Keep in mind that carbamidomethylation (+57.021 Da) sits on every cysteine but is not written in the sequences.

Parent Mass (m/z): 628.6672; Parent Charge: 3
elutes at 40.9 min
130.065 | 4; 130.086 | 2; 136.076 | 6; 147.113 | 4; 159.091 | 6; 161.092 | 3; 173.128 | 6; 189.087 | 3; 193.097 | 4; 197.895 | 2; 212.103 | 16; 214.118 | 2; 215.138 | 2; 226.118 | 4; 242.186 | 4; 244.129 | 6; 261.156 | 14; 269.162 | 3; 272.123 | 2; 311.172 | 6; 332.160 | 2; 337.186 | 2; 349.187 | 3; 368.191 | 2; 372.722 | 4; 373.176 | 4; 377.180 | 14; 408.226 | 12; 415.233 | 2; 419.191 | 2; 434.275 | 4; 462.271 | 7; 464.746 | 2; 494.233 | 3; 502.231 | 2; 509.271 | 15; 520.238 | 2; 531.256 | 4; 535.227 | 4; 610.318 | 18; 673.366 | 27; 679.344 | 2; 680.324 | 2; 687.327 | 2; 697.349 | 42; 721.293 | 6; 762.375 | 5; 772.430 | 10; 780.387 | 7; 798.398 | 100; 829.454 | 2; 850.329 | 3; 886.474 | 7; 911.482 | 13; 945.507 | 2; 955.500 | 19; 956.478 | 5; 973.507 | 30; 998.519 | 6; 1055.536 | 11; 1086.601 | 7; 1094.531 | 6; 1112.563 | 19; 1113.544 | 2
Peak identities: 147.113 [y1], 261.156 [y2], 408.226 [y3], 509.271 [y4], 610.318 [y5], 697.349 [y6], 798.398 [y7], 911.482 [y8], 998.519 [y9], 1055.536 [y10], 1112.563 [y11], 242.186 [b2], 462.271 [b4], 673.366 [b6], 337.186 [b6++], 772.430 [b7], 829.454 [b8], 415.233 [b8++], 886.474 [b9], 973.507 [b10], 1086.601 [b11], 130.086 [y1-NH3], 244.129 [y2-NH3], 679.344 [y6-H2O], 680.324 [y6-NH3], 780.387 [y7-H2O], 955.500 [b10-H2O], 956.478 [b10-NH3], 434.275 [a4], 945.507 [a10], 161.092 [internal TS-CO], 189.087 [internal TS], 212.103 [internal PN], 214.118 [internal NV], 215.138 [internal IT], 311.172 [internal PNV], 349.187 [internal KGY], 368.191 [internal PNVG], 136.076 [imm. Y]
Possible peptides: {"LKGYPNVGGSITSTTFNK": "confident"}
Modifications: none | Cleavages seen: 14 of 17 | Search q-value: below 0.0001 | Taxon: Sordaria macrospora | Observed mass: 1882.980 Da | Order not fixed by the main ion series: L1-K2, G3-Y4, P5-N6

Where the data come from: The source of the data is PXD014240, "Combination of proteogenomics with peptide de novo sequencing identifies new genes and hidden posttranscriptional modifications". The sample originates from Sordaria macrospora. Sample conditions: strain: R19027 (wild type); genotype: wild type; genome: PRJNA391581; material: mycelium; time: 7 days; medium: BMM liquid medium; method: trypsin digestion, pH 8. Digestion: trypsin.